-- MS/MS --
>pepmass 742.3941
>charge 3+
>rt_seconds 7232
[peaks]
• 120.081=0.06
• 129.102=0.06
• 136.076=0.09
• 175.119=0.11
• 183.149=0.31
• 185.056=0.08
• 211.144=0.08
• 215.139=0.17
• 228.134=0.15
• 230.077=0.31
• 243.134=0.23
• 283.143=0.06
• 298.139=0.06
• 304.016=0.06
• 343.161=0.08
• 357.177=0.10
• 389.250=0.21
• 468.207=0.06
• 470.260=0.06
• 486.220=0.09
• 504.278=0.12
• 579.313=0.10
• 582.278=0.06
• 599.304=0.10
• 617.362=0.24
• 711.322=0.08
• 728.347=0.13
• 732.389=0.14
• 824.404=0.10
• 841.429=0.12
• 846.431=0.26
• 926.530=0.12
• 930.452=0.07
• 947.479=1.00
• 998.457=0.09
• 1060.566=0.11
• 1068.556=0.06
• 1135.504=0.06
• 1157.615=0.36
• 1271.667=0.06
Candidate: LEENLELLNPITNDLDTLR
Est. probability: 99%
Modified residues: none | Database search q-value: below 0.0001 | Protein: Phenylalanine--tRNA ligase beta subunit (pheT, A0AAI8MMG0) | Taxon: Helicobacter cinaedi
Ion assignments: 175.119 -> y1, 183.149 -> internal PI-CO, 211.144 -> internal PI, 215.139 -> a2, 228.134 -> internal NL, 230.077 -> internal ND, 243.134 -> b2, 343.161 -> internal NDL, 357.177 -> internal ENL, 389.250 -> y3, 468.207 -> b4-H2O, 470.260 -> internal NLEL, 486.220 -> b4, 504.278 -> y4, 579.313 -> y10^2+, 582.278 -> b5-NH3, 599.304 -> b5, 617.362 -> y5, 711.322 -> b6-NH3, 728.347 -> b6, 732.389 -> y6, 824.404 -> b7-NH3, 841.429 -> b7, 846.431 -> y7, 930.452 -> y8-NH3, 947.479 -> y8, 1060.566 -> y9, 1068.556 -> b9, 1157.615 -> y10, 1271.667 -> y11

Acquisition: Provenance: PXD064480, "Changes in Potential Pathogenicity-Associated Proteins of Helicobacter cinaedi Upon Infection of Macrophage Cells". Material from Helicobacter cinaedi CCUG 18818 = ATCC BAA-847 was analysed. For digestion, trypsin was used. The measurements were made on Q Exactive HF.